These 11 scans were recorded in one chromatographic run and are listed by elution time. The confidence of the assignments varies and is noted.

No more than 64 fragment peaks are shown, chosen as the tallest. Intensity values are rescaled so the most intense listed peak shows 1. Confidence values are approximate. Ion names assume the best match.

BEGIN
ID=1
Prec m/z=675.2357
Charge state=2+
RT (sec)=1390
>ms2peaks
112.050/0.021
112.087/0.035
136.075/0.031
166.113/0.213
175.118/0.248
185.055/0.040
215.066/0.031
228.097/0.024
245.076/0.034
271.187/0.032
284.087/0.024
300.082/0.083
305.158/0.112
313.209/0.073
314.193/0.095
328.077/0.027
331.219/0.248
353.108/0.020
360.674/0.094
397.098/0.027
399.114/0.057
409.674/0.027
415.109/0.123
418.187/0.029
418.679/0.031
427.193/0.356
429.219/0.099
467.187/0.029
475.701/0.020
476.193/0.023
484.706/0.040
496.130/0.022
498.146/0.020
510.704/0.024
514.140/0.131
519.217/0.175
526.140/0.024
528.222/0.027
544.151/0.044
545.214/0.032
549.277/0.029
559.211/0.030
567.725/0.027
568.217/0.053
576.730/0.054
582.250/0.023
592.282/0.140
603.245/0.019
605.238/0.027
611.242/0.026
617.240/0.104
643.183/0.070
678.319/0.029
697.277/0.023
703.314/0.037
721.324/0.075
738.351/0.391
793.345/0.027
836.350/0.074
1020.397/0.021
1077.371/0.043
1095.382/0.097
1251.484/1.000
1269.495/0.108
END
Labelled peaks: y1 +R = 175.12 | y2 +R = 331.22 | y5 +EYD = 738.35 | y6(2+) +D = 427.19 | y7(2+) +D = 484.71 | b2 +(ac)-GD = 215.07 | y2-H2O = 313.21 | y2-NH3 = 314.19 | y3-NH3 = 429.22 | y4-NH3 = 592.28 | y5-NH3 = 721.32 | y5-H2O(2+) = 360.67 | y6-NH3 = 836.35 | y6-H2O(2+) = 418.19 | y6-NH3(2+) = 418.68 | y7-H2O(2+) = 475.70 | y7-NH3(2+) = 476.19 | y8-H3PO4(2+) = 519.22 | y9-H3PO4(2+) = 576.73 | b3-H3PO4 = 284.09 | b4-H3PO4 = 399.11 | b5-H3PO4 = 514.14 | b6-H3PO4 = 643.18 | b9-H3PO4 = 1077.37 | DE internal = 245.08 | imm R-NH3 = 112.09 | imm Y = 136.08
Match: (ac)-GDS(ph)DDEYDRR
Assignment confidence: 0.99
Calculated mass: 1348.4569 Da
Precursor neutral mass: 1348.457 Da
Order taken from the database: G1-D2, E6-D8

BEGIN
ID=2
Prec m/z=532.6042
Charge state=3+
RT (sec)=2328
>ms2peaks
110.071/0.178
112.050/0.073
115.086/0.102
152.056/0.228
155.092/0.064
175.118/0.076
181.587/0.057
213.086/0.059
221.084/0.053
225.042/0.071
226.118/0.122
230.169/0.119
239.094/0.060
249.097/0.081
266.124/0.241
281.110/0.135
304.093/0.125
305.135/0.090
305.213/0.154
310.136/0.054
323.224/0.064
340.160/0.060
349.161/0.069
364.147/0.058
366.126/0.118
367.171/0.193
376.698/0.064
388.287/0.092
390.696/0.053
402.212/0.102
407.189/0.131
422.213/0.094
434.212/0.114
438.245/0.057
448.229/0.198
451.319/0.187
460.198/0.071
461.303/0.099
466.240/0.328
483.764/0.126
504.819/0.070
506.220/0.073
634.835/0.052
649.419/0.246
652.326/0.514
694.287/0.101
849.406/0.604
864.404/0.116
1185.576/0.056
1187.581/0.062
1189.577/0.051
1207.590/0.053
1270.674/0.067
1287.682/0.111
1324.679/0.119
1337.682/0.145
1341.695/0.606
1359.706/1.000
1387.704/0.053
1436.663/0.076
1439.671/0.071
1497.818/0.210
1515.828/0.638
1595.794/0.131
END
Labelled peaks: y1 +R = 175.12 | b4 = 849.41 | precursor = 1595.79 | whole tag = 305.21
Match: (tmtpro)-DWNEELQTTR
Assignment confidence: 0.60
Precursor neutral mass: 1594.791 Da

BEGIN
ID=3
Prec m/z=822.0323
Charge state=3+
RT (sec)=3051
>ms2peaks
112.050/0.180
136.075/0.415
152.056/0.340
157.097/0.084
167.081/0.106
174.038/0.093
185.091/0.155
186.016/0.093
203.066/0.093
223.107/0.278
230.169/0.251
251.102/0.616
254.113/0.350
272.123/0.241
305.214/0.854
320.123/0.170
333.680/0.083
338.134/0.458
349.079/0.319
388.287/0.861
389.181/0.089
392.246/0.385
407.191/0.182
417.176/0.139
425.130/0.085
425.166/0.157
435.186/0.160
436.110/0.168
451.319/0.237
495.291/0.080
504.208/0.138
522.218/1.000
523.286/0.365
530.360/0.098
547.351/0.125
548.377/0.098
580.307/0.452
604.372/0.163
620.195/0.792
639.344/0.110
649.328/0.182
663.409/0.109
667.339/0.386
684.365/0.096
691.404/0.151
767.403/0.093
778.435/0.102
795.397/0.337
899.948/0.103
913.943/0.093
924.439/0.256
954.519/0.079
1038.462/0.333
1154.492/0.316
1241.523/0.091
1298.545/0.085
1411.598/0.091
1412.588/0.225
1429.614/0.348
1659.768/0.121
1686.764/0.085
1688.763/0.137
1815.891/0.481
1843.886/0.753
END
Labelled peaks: y1 +S(ph) = 186.02 | y2 +Y = 349.08 | y3 +S = 436.11 | y5 +PS = 620.20 | b1 +(tmtpro)-S = 392.25 | b2 +M = 523.29 | b3 +G = 580.31 | b4 +S = 667.34 | b5 +Q = 795.40 | b6 +E = 924.44 | b8 +DD = 1154.49 | b9 +S = 1241.52 | b10 +G = 1298.55 | b11 +N = 1412.59 | y2-H3PO4 = 251.10 | y3-H3PO4 = 338.13 | y4-H3PO4 = 425.17 | y5-H3PO4 = 522.22 | y6-H3PO4 = 954.52 | b4-H2O = 649.33 | b12-H2O(2+) = 913.94 | a2 = 495.29 | a4 = 639.34 | a5 = 767.40 | PS-CO internal = 157.10 | PS-H2O internal = 167.08 | PS internal = 185.09 | DS internal = 203.07 | PSS-H2O internal = 254.11 | PSS internal = 272.12 | PSSY internal = 435.19 | K(tmtpro)P internal = 530.36 | NK(tmtpro) internal = 547.35 | GNK(tmtpro) internal = 604.37 | SGNK(tmtpro) internal = 691.40 | imm Y = 136.08 | whole tag = 305.21
Match: (tmtpro)-SMGSQEDDSGNK(tmtpro)PSSYS(ph)
Assignment confidence: 0.90
Also possible: (tmtpro)-SMGSQEDDSGNK(tmtpro)PSS(ph)YS (prob. 0.10)
Calculated mass: 2463.0758 Da
Precursor neutral mass: 2463.075 Da
Order taken from the database: P13-S14

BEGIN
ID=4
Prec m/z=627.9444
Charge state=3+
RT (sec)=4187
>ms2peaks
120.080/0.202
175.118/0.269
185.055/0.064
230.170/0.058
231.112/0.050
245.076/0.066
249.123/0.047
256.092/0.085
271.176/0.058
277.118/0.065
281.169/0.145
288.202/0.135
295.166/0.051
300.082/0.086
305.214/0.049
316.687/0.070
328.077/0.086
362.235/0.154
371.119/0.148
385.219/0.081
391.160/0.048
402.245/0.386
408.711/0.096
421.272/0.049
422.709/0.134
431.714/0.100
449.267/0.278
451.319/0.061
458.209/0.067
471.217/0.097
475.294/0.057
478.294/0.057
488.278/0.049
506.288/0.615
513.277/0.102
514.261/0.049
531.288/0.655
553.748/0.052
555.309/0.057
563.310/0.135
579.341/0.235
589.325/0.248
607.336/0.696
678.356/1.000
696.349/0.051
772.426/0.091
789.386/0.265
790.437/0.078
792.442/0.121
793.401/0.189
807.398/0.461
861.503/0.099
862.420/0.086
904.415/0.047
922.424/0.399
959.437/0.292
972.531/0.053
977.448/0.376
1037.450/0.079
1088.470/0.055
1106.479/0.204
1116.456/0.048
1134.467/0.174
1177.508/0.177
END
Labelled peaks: y1 +R = 175.12 | y2 +L = 288.20 | y3 +N = 402.25 | y4 +E = 531.29 | y5 +F = 678.36 | y6 +E = 807.40 | y7 +D = 922.42 | y8 +D = 1037.45 | b1 +(tmtpro)-G = 362.24 | b2 +S = 449.27 | b3 +G = 506.29 | b4 +T = 607.34 | y2-NH3 = 271.18 | y3-NH3 = 385.22 | y4-H2O = 513.28 | y4-NH3 = 514.26 | y6-H2O = 789.39 | y7-H2O = 904.42 | y10-H3PO4 = 1177.51 | b3-H2O = 488.28 | b4-H2O = 589.33 | b7-H3PO4 = 862.42 | b8-H3PO4 = 977.45 | a2 = 421.27 | a3 = 478.29 | a4 = 579.34 | DE internal = 245.08 | EF-CO internal = 249.12 | EF internal = 277.12 | FEN internal = 391.16 | imm F = 120.08 | whole tag = 305.21
Match: (tmtpro)-GSGTAS(ph)DDEFENLR
Assignment confidence: 0.95
Also possible: (tmtpro)-GSGT(ph)ASDDEFENLR (prob. 0.05)
Calculated mass: 1880.8114 Da
Precursor neutral mass: 1880.811 Da
Order taken from the database: A5-S6

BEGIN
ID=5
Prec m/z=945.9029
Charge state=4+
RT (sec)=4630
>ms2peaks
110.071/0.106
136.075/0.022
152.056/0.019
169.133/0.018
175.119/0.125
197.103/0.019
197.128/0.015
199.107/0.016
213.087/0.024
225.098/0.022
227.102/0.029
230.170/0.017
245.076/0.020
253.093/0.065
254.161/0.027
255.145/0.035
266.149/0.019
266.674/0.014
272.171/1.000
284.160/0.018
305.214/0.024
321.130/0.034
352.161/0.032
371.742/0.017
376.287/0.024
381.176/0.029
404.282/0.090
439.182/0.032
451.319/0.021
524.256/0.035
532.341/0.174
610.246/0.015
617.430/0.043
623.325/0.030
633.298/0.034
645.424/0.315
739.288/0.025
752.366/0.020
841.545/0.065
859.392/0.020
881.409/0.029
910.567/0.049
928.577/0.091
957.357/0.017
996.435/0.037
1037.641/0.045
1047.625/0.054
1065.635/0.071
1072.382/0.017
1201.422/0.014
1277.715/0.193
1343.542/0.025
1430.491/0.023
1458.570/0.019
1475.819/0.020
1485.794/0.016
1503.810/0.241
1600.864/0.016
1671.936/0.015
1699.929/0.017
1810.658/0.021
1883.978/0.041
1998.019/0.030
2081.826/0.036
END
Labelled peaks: y1 +R = 175.12 | y2 +P = 272.17 | y4 +HD = 524.26 | y5 +V = 623.33 | y6 +E = 752.37 | y7 +E = 881.41 | y8 +D = 996.44 | b1 +(tmtpro)-V = 404.28 | b2 +Q = 532.34 | b3 +I = 645.42 | b5 +PV = 841.55 | b6 +S = 928.58 | b7 +H = 1065.64 | b9 +PD = 1277.72 | b11 +PE = 1503.81 | b12 +P = 1600.86 | b13 +V = 1699.93 | y2-H2O = 254.16 | y2-NH3 = 255.15 | y11-H3PO4 = 1343.54 | y12-H3PO4 = 1458.57 | b6-H2O = 910.57 | b7-H2O = 1047.63 | b11-H2O = 1485.79 | b15-H3PO4 = 1883.98 | b16-H3PO4 = 1998.02 | a1 = 376.29 | a3 = 617.43 | a7 = 1037.64 | a11 = 1475.82 | a13 = 1671.94 | PV-CO internal = 169.13 | SH-CO internal = 197.10 | PV internal = 197.13 | PE-CO internal = 199.11 | PD internal = 213.09 | SH internal = 225.10 | PE internal = 227.10 | ED internal = 245.08 | HD internal = 253.09 | PVS-H2O internal = 266.15 | PVS internal = 284.16 | VHD internal = 352.16 | PDPE internal = 439.18 | PVSHPD internal = 633.30 | imm H = 110.07 | imm Y = 136.08 | whole tag = 305.21
Match: (tmtpro)-VQIPVSHPDPEPVS(ph)DNEDDS(ph)YDEEVHDPR
Assignment confidence: 0.98
Calculated mass: 3779.5838 Da
Precursor neutral mass: 3779.582 Da
Order taken from the database: P4-V5, P8-D9, P10-E11, S14-Y21, H26-D27

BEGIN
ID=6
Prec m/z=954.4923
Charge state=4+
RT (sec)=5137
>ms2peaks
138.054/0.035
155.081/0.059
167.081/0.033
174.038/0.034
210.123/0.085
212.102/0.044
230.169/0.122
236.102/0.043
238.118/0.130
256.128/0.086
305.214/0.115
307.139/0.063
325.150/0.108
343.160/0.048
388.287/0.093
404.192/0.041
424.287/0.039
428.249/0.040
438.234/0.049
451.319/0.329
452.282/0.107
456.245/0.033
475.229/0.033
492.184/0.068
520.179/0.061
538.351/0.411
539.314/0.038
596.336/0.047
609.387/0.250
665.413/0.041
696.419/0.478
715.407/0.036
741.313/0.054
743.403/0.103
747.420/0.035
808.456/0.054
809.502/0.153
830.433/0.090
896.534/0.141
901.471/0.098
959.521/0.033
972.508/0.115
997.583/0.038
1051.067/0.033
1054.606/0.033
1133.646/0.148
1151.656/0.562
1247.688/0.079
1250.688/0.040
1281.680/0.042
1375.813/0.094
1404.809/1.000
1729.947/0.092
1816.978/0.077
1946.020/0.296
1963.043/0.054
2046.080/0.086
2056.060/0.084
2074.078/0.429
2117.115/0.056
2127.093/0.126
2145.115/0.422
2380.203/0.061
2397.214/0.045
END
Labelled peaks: y1 +K(tmtpro) = 451.32 | y2 +S = 538.35 | y3 +A = 609.39 | y4 +S = 696.42 | y5 +L = 809.50 | y6 +S = 896.53 | y7 +T = 997.58 | y8 +G = 1054.61 | y9 +P = 1151.66 | b1 +(tmtpro)-F = 452.28 | b2 +S = 539.31 | b3 +G = 596.34 | b4 +F = 743.40 | b5 +S = 830.43 | b6 +A = 901.47 | b7 +A = 972.51 | b8 +K(tmtpro) = 1404.81 | b10(2+) +PN = 808.46 | b11 +N = 1729.95 | b12 +S = 1816.98 | b13 +E = 1946.02 | b14 +Q = 2074.08 | b15 +A = 2145.12 | y9-H2O = 1133.65 | b14-H2O = 2056.06 | b15-H2O = 2127.09 | a1 = 424.29 | a4 = 715.41 | a14 = 2046.08 | a15 = 2117.12 | PG internal = 155.08 | PN internal = 212.10 | APS-H2O internal = 238.12 | APS internal = 256.13 | PGTS internal = 343.16 | PGTSL internal = 456.25 | PSS(ph)PA internal = 520.18 | whole tag = 305.21
Match: (tmtpro)-FSGFSAAK(tmtpro)PNNSEQAPSS(ph)PAPGTSLSASK(tmtpro)
Assignment confidence: 0.80
Also possible: (tmtpro)-FSGFSAAK(tmtpro)PNNSEQAPS(ph)SPAPGTSLSASK(tmtpro) (prob. 0.20)
Precursor neutral mass: 3813.940 Da

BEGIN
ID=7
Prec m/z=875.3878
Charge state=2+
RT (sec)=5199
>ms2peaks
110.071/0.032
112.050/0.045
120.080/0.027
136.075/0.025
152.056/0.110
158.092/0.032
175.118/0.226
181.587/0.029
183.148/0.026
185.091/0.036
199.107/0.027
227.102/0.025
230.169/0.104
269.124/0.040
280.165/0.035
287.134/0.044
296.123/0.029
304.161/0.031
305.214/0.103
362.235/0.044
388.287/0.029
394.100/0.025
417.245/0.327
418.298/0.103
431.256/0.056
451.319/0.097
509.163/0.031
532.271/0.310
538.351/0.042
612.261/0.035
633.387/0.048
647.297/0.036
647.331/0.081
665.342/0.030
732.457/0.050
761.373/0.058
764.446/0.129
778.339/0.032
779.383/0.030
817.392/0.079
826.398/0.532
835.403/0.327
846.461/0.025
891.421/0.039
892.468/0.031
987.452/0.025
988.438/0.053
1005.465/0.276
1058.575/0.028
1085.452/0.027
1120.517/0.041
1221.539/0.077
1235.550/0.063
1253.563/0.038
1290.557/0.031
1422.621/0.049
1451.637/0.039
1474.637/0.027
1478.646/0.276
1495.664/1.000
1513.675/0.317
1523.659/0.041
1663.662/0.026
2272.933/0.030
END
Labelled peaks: y1 +R = 175.12 | y2 +E = 304.16 | y3 +I = 417.25 | y4 +D = 532.27 | y5 +D = 647.30 | y6 +M = 778.34 | y7 +L = 891.42 | y8 +N = 1005.47 | y10 +TD = 1221.54 | b1 +(tmtpro)-G = 362.24 | y1-NH3 = 158.09 | y2-NH3 = 287.13 | y8-H2O = 987.45 | y8-NH3 = 988.44 | y11-H3PO4 = 1290.56 | b2-H3PO4 = 431.26 | b4-H3PO4 = 647.33 | b5-H3PO4 = 761.37 | b8-H3PO4 = 1120.52 | b9-H3PO4 = 1235.55 | precursor-H3PO4(2+) = 826.40 | whole tag = 305.21
Match: (tmtpro)-GS(ph)TDNLMDDIER
Assignment confidence: 0.99
Calculated mass: 1748.7613 Da
Precursor neutral mass: 1748.761 Da
Order taken from the database: T3-D4

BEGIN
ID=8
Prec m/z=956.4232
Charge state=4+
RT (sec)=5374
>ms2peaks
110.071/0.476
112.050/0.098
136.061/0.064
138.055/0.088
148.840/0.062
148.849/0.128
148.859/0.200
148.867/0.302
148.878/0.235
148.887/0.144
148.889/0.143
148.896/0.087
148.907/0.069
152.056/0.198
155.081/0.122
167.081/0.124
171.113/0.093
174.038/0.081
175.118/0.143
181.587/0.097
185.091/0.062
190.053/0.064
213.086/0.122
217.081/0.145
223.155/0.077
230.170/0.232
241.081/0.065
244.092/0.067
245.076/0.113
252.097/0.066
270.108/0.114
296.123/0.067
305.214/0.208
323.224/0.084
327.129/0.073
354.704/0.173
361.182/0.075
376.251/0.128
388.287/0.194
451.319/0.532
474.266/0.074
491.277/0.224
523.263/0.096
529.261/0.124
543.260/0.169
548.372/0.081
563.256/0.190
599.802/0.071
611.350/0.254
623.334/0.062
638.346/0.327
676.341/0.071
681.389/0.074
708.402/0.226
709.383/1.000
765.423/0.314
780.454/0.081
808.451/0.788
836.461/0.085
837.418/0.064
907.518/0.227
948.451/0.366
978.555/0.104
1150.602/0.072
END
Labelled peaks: y1 +K(tmtpro) = 451.32 | y2 +C(cam) = 611.35 | y3 +P = 708.40 | y3(2+) = 354.70 | y4 +G = 765.42 | y5 +A = 836.46 | b1 +(tmtpro)-A = 376.25 | b2 +D = 491.28 | b3 +F = 638.35 | b4 +A = 709.38 | b5 +V = 808.45 | b6 +V = 907.52 | b7 +A = 978.56 | b9 +GD = 1150.60 | a4 = 681.39 | a5 = 780.45 | GP internal = 155.08 | AV internal = 171.11 | DE-CO internal = 217.08 | EN internal = 244.09 | DE internal = 245.08 | whole tag = 305.21
Match: (tmtpro)-ADFAVVAGDEAS(ph)PTTGGSSGENEGTAGS(ph)AGPC(cam)K(tmtpro)
Assignment confidence: 0.20
Also possible: (tmtpro)-ADFAVVAGDEAS(ph)PTTGGS(ph)SGENEGTAGSAGPC(cam)K(tmtpro) (prob. 0.15); (tmtpro)-ADFAVVAGDEAS(ph)PTTGGSS(ph)GENEGTAGSAGPC(cam)K(tmtpro) (prob. 0.15); (tmtpro)-ADFAVVAGDEAS(ph)PT(ph)TGGSSGENEGTAGSAGPC(cam)K(tmtpro) (prob. 0.05)
Precursor neutral mass: 3821.664 Da

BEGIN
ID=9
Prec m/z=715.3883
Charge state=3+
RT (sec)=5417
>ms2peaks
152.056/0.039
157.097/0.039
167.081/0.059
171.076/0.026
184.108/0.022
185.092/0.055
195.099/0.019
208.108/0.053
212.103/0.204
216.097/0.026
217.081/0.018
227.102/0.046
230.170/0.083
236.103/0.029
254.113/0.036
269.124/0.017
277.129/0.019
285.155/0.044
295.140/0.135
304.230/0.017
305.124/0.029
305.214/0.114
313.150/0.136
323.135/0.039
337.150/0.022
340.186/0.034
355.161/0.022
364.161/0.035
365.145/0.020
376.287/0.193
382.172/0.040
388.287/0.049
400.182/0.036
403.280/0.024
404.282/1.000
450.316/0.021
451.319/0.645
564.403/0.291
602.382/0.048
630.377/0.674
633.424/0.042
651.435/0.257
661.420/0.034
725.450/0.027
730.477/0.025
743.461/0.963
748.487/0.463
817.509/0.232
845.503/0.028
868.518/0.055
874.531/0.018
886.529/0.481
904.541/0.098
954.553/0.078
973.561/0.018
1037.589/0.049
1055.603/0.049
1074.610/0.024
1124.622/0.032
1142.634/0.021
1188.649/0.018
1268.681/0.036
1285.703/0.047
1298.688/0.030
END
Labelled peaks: y1 +K(tmtpro) = 451.32 | y2 +L = 564.40 | y3 +S = 651.44 | y4 +P = 748.49 | b1 +(tmtpro)-V = 404.28 | b3 +PE = 630.38 | b4 +L = 743.46 | b6 +PN = 954.55 | b7 +T = 1055.60 | b8 +S = 1142.63 | y3-H2O = 633.42 | y4-H2O = 730.48 | y5-H3PO4 = 817.51 | y6-H3PO4 = 904.54 | b4-H2O = 725.45 | b7-H2O = 1037.59 | b8-H2O = 1124.62 | b10-H3PO4 = 1298.69 | a1 = 376.29 | a3 = 602.38 | PS-CO internal = 157.10 | PS-H2O internal = 167.08 | PN-CO internal = 184.11 | PS internal = 185.09 | PN internal = 212.10 | NT internal = 216.10 | PE internal = 227.10 | PNT-H2O internal = 295.14 | PNT internal = 313.15 | PEL internal = 340.19 | PNTS internal = 400.18 | whole tag = 305.21
Match: (tmtpro)-VPELPNTSSS(ph)PSLK(tmtpro)
Assignment confidence: 0.95
Also possible: (tmtpro)-VPELPNTSS(ph)SPSLK(tmtpro) (prob. 0.05)
Calculated mass: 2143.1423 Da
Precursor neutral mass: 2143.143 Da
Order taken from the database: P2-E3, P5-N6, S9-S10

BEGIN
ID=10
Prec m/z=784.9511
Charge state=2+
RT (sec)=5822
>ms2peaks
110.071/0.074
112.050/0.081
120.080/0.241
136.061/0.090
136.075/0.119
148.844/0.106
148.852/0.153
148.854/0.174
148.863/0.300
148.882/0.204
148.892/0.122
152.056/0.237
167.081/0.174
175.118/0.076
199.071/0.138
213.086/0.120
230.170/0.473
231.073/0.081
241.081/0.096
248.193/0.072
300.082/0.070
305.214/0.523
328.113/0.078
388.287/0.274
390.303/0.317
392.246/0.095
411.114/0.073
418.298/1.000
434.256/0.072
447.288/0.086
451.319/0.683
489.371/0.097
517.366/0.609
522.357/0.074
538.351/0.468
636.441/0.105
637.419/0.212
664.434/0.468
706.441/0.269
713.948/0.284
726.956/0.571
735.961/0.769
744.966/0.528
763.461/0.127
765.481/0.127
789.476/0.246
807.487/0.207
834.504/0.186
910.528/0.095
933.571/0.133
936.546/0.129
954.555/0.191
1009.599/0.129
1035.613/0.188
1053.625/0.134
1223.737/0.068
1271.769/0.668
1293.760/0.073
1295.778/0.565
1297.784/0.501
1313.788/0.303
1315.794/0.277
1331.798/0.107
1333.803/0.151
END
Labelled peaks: y1 +K(tmtpro) = 451.32 | y2 +S = 538.35 | y3 +V = 637.42 | b1 +(tmtpro)-L = 418.30 | b2 +V = 517.37 | b3 +F = 664.43 | b4 +T = 765.48 | y4-H3PO4 = 706.44 | y5-H3PO4 = 807.49 | y6-H3PO4 = 954.56 | y7-H3PO4 = 1053.63 | b5-H3PO4 = 834.50 | b6-H3PO4 = 933.57 | a1 = 390.30 | a2 = 489.37 | a3 = 636.44 | precursor-H3PO4(2+) = 735.96 | imm F = 120.08 | whole tag = 305.21
Match: (tmtpro)-LVFTS(ph)VSK(tmtpro)
Assignment confidence: 0.99
Calculated mass: 1567.8872 Da
Precursor neutral mass: 1567.888 Da
Order taken from the database: none

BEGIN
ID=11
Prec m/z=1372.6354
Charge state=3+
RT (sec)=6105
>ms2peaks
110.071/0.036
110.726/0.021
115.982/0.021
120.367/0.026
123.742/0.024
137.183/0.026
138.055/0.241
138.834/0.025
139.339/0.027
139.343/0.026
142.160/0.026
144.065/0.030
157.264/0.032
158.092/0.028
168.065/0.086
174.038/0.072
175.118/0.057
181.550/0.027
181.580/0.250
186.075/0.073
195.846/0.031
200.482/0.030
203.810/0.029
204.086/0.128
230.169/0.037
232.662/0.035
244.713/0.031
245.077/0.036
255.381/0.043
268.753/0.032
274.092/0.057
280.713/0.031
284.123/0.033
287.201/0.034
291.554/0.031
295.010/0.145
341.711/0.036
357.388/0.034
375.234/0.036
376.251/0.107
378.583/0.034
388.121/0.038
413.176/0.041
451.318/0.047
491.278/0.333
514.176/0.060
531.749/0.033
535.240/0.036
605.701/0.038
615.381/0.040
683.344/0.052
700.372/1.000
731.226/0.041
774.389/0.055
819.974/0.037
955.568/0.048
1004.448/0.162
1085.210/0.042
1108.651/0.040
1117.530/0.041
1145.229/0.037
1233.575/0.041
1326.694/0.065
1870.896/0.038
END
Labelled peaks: y1 +R = 175.12 | y3 +SI = 375.23 | y6 +PNN = 700.37 | y12 = 1326.69 | b1 +(tmtpro)-A = 376.25 | b2 +D = 491.28 | b5 +PGE = 774.39 | b7 +DD = 1004.45 | b8 +L = 1117.53 | y1-NH3 = 158.09 | y6-NH3 = 683.34 | ED internal = 245.08 | PGE internal = 284.12 | PNNS internal = 413.18 | PGEDD internal = 514.18 | imm H = 110.07
Match: (tmtpro)-ADPGEDDLGGTVDIVES(ph)EPENEHGVELLDPNNSIR
Assignment confidence: 0.55
Also possible: (tmtpro)-ADPGEDDLGGT(ph)VDIVESEPENEHGVELLDPNNSIR (prob. 0.35)
Precursor neutral mass: 4114.884 Da

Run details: The origin of the sample is Mus musculus. Conditions of this sample: material: chondrocytes; extract: phosphopeptide enriched (Fe-NTA); fraction: 01. The enzyme used for digestion was trypsin. Run on Orbitrap Fusion Lumos.